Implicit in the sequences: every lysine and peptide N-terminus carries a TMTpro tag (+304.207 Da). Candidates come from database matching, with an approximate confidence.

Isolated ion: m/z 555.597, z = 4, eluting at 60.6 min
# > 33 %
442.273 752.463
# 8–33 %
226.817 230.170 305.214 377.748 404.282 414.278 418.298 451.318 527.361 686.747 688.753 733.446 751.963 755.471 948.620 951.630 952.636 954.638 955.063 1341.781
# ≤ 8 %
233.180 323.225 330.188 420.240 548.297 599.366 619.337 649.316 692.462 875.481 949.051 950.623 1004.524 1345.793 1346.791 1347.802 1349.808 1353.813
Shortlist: {"TLAASGIKDFRK": "60%", "other": "40%"}
Precursor neutral mass: 2218.359 Da
Explained peaks: whole tag (305.214), y3²⁺ (377.748), y1 (451.318), b9²⁺ (733.446)

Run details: Digestion: trypsin. Tandem mass spectra were obtained on Orbitrap Fusion Lumos.